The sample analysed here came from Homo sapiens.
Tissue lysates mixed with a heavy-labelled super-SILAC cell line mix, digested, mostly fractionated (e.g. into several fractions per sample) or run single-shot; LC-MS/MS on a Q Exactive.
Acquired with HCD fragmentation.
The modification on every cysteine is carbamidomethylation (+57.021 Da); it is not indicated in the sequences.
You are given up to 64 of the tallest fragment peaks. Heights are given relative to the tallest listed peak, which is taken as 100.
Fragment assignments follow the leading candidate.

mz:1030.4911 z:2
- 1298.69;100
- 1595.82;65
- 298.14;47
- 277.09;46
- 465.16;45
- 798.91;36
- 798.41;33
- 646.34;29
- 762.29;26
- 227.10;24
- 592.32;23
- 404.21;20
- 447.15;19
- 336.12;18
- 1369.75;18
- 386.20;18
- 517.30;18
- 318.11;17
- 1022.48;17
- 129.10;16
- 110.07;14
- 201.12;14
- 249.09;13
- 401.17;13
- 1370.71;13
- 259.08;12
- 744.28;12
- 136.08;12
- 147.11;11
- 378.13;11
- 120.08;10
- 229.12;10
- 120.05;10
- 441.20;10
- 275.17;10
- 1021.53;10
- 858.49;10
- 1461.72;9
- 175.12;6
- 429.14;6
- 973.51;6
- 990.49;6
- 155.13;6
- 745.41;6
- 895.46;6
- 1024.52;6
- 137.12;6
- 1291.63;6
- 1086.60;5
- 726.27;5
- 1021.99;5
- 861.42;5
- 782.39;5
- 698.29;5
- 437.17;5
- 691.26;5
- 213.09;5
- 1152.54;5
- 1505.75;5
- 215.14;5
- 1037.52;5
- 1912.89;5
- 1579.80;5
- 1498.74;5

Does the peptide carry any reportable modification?
Yes: oxidation on M3.

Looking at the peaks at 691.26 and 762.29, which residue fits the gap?
The match is alanine (A): gap 71.03, residue mass 71.04.

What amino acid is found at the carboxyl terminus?
K, lysine.

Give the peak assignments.
| m/z | ion |
|---|---|
| 129.10 | y(1)-H2O |
| 147.11 | y(1) |
| 201.12 | internal-DL-CO |
| 213.09 | internal-PD |
| 227.10 | internal-EP |
| 229.12 | internal-DL |
| 249.09 | internal-TM[+15.9949] |
| 259.08 | internal-M[+15.9949]E-H2O |
| 275.17 | y(2) |
| 277.09 | internal-M[+15.9949]E |
| 298.14 | internal-PEA |
| 318.11 | b(3)-H2O |
| 336.12 | b(3) |
| 378.13 | internal-TM[+15.9949]E |
| 386.20 | y(3)-H2O |
| 401.17 | b(4)-CH4SO |
| 404.21 | y(3) |
| 437.17 | a(4) |
| 441.20 | internal-PDLD |
| 447.15 | b(4)-H2O |
| 465.16 | b(4) |
| 517.30 | y(4) |
| 592.32 | y(10)-H2O(2+) |
| 646.34 | y(5) |
| 691.26 | b(6) |
| 744.28 | b(7)-H2O |
| 745.41 | y(6) |
| 762.29 | b(7) |
| 798.41 | y(14)(2+) |
| 798.91 | y(14)(2+)+i |
| 858.49 | y(7) |
| 973.51 | y(8) |
| 1021.99 | precursor-NH3(2+) |
| 1086.60 | y(9) |
| 1298.69 | y(11) |
| 1498.74 | y(13) |
| 1595.82 | y(14) |

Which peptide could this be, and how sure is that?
{"STM[+15.9949]EPEAPDLDLVEIEQK": 0.99}

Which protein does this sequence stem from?
Sorting nexin-9 (SNX9, Q9Y5X1), residues 381 to 398.